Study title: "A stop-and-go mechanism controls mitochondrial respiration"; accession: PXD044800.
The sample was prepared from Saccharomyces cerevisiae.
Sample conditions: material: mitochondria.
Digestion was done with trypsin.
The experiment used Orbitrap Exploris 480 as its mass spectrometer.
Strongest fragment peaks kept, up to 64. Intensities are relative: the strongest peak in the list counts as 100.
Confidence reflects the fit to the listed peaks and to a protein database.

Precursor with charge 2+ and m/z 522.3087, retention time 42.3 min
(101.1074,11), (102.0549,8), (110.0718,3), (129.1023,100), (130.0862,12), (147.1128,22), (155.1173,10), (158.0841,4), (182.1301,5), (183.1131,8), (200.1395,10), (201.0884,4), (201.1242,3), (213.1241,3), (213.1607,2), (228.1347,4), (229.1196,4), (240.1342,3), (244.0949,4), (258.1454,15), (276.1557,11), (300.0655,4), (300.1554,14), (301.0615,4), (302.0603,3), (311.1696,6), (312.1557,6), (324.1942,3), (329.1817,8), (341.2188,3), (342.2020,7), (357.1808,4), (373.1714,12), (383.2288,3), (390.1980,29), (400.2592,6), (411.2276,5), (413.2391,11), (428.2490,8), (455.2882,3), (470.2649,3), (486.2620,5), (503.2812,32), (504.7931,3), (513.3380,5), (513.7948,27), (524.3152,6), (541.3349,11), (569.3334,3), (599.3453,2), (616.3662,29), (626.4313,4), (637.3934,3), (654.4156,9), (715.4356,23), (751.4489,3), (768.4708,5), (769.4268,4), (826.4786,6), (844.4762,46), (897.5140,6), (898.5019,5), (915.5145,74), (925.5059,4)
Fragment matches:
147.1128 y1
276.1557 y2
390.1980 y3
503.2812 y4
616.3662 y5
715.4356 y6
844.4762 y7
915.5145 y8
200.1395 b2
329.1817 b3
428.2490 b4
541.3349 b5
654.4156 b6
129.1023 y1-H2O
130.0862 y1-NH3
258.1454 y2-H2O
373.1714 y3-NH3
599.3453 y5-NH3
182.1301 b2-H2O
183.1131 b2-NH3
311.1696 b3-H2O
312.1557 b3-NH3
411.2276 b4-NH3
637.3934 b6-NH3
101.1074 a1
513.3380 a5
513.7948 p-NH3 2+
201.0884 int(AE)
201.1242 int(EV-CO)
213.1607 int(VI)
228.1347 int(LN)
229.1196 int(EV)
244.0949 int(NE)
300.1554 int(AEV)
324.1942 int(EVI-H2O)
341.2188 int(ILN)
342.2020 int(EVI)
413.2391 int(AEVI)
455.2882 int(EVIL)
102.0549 E immonium
Candidate: KAEVILNEK [almost certain, 99%]
PTMs: none
Calculated monoisotopic mass: 1042.6023 Da
Precursor mass error: +0.6 ppm
Share of listed intensity explained: 86%
Bond coverage: 8 of 8
Protein match: Mitochondrial escape protein 2 (YME2, P32843)